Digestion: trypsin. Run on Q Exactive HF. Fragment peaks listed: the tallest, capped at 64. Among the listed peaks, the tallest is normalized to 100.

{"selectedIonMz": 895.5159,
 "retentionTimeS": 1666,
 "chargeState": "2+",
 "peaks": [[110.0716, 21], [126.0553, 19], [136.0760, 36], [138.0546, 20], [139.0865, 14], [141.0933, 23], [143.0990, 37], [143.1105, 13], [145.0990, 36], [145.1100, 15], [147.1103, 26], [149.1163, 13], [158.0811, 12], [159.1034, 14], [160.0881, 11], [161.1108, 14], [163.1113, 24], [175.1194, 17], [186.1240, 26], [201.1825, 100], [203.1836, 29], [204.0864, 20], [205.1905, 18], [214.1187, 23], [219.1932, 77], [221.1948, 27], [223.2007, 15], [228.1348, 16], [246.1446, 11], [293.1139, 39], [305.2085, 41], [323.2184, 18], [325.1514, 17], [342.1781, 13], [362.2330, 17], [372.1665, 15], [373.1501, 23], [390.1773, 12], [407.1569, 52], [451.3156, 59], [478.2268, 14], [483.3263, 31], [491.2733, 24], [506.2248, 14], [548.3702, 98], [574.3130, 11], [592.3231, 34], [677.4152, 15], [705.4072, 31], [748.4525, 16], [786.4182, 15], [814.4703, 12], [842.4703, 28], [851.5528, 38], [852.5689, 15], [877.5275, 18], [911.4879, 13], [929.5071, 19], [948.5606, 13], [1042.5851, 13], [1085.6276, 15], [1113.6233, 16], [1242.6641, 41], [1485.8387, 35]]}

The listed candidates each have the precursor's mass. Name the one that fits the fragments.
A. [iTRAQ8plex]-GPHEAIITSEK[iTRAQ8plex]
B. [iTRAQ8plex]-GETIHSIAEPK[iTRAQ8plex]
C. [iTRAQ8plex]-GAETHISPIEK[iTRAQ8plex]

Option: B; peptide: [iTRAQ8plex]-GETIHSIAEPK[iTRAQ8plex].

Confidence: 0.99
Explained peaks:
451.3156,y1+ +K[iTRAQ8plex]
548.3702,y2+ +P
677.4152,y3+ +E
748.4525,y4+ +A
948.5606,y6+ +SI
1085.6276,y7+ +H
362.2330,b1+ +[iTRAQ8plex]-G
491.2733,b2+ +E
592.3231,b3+ +T
705.4072,b4+ +I
842.4703,b5+ +H
929.5071,b6+ +S
1042.5851,b7+ +I
1113.6233,b8+ +A
1242.6641,b9+ +E
574.3130,b3-H2O+
911.4879,b6-H2O+
814.4703,a5+
110.0716,imm(H)